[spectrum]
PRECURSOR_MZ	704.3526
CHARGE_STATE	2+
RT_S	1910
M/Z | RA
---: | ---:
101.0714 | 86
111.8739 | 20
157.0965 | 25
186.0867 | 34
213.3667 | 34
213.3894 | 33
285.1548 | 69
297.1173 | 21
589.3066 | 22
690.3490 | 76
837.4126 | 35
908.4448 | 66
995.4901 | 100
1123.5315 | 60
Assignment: VGQQSAFTQGSAAR
Estimated probability: 0.99
Formula: C58H94N20O21; Monoisotopic mass: 1406.6902 Da; Error: +0.3 ppm; Cleavages seen: 7 of 13; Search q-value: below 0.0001; Measured neutral mass: 1406.691 Da; Stretches of unproven order: V1-G2, Q9-R14
What each peak is: 101.07 -> Imm-Q; 157.10 -> b2; 186.09 -> internal-GQ; 285.15 -> b3; 589.31 -> y6; 690.35 -> y7; 837.41 -> y8; 908.44 -> y9; 995.49 -> y10; 1123.53 -> y11

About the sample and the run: The sample under study is from Microbacterium sp. LEw-1055. Proteins separated by SDS-PAGE, bands sliced and digested with trypsin; peptides analysed by nanoLC-MS/MS on a Q Exactive HF with a 180-min gradient. Recorded for this sample: strain: Viu22. Digested with trypsin. What were the spectra measured on? Q Exactive HF.